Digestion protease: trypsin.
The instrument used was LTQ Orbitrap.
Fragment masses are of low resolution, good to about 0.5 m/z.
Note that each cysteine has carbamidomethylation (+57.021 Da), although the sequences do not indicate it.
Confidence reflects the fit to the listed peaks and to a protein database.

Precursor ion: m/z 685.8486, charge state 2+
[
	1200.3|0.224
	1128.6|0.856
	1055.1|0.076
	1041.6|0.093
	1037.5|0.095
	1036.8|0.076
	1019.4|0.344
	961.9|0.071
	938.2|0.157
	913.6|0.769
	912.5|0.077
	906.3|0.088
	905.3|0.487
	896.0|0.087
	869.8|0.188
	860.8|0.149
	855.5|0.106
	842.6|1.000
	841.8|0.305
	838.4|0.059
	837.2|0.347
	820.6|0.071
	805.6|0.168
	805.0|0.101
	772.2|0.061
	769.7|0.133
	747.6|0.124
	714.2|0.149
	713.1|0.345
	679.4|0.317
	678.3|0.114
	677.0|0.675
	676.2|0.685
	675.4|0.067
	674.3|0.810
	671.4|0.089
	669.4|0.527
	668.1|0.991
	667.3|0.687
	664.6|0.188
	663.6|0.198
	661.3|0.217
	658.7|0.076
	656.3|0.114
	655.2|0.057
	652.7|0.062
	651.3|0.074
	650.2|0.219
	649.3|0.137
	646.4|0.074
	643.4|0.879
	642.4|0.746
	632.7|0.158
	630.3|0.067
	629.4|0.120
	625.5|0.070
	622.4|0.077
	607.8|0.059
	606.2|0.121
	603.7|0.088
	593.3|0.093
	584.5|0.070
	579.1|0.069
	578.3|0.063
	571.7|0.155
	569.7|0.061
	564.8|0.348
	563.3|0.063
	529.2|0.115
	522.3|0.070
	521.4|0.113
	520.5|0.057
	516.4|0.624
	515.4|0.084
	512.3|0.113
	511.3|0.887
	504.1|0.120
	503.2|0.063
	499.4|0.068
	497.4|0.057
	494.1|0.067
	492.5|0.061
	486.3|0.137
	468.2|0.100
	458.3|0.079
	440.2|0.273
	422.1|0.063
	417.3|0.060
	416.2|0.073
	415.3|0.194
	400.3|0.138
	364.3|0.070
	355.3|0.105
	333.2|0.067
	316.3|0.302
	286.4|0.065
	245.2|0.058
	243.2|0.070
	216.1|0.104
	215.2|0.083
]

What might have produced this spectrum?
- EISQAYYTVYK[Label:13C(6)] - 99%

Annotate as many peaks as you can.
y6 (842.6), y9 (1128.6), y7 (913.6), y4 (516.4), y9++ (564.8), y5 (679.4), y2 (316.3), b4-H2O (440.2), y3 (415.3), b5 (529.2), y8++ (521.4), b7 (855.5), y8 (1041.6), a2 (215.2), b4 (458.3), y3 isotope (416.2), b2 (243.2), y4-NH3 (499.4), b7-NH3 (838.4)

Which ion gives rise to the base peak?
The signal at m/z 842.6 corresponds to y6, namely the last 6 residues (YYTVYK), charge 1+.